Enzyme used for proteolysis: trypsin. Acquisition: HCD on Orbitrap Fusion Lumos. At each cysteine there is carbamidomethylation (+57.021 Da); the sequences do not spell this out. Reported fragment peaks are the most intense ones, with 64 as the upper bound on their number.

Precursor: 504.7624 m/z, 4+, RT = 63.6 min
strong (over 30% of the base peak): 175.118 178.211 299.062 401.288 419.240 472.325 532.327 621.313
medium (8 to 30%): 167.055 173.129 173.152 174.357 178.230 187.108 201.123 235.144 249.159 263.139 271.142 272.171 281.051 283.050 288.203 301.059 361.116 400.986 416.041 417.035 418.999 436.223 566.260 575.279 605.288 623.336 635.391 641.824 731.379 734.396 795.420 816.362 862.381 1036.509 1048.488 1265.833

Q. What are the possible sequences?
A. NAHLNALK[GG]MNCYALIR - 99%

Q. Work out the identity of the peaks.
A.
* 472.33 = y4
* 621.31 = b6
* 401.29 = y3
* 175.12 = y1
* 734.40 = b7
* 635.39 = y5
* 288.20 = y2
* 641.82 = y9²⁺
* 795.42 = y6

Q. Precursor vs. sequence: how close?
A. The theoretical value, m/z 504.7621, yields a relative error of +0.6 ppm.

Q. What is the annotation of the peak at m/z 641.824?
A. The ion observed at m/z 641.824 is y9²⁺. It represents the last 9 residues (KMNCYALIR), charge 2+.

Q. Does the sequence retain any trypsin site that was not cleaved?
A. Zero.